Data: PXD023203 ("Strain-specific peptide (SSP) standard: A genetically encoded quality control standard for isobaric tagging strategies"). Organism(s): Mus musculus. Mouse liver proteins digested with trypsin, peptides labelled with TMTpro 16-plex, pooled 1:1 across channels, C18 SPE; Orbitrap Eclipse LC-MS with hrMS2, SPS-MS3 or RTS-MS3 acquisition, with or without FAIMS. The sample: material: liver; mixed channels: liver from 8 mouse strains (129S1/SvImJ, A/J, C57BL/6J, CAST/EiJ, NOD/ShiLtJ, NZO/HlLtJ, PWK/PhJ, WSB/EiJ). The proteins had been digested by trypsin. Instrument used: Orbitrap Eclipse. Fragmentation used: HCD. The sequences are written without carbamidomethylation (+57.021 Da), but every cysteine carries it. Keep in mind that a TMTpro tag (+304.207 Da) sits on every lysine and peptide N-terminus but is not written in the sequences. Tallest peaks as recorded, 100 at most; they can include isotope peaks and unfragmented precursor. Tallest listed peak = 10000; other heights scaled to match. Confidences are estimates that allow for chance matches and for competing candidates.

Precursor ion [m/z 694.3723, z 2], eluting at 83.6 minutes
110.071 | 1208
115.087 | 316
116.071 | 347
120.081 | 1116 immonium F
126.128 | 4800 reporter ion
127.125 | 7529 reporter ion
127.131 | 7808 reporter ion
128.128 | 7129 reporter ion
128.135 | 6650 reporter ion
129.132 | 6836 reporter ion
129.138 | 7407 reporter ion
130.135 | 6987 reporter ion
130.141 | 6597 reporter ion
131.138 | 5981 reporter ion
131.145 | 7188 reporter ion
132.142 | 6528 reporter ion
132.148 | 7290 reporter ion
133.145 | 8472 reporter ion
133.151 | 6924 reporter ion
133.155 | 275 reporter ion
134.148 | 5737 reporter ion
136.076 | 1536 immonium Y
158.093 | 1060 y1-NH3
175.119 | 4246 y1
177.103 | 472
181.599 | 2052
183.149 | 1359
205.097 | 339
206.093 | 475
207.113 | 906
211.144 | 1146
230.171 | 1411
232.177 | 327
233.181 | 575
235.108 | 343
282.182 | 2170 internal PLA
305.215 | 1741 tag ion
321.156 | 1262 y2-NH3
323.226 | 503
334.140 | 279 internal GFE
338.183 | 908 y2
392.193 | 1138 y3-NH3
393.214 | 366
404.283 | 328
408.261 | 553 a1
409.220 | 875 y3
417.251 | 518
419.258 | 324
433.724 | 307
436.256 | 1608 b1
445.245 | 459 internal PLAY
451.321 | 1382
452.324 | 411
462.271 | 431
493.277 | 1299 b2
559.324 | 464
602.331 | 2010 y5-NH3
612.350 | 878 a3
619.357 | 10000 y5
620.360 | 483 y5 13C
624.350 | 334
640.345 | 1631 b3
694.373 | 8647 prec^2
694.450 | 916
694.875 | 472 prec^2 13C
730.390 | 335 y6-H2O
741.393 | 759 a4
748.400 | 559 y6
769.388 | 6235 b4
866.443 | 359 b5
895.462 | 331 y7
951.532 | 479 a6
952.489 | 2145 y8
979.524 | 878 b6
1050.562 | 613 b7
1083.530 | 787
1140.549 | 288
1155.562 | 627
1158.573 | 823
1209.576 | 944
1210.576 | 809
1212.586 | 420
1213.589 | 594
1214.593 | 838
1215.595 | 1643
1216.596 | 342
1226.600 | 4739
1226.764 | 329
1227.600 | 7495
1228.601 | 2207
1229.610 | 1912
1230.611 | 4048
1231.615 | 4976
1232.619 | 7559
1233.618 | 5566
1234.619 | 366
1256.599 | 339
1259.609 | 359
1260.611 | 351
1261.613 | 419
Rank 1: MGFEPLAYR
Assignment confidence: 99%
Modifications: only the fixed ones
Share of listed intensity explained: 72%
Bonds covered: 8 of 8
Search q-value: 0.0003
Precursor neutral mass: 1386.730 Da
Order taken from the database: none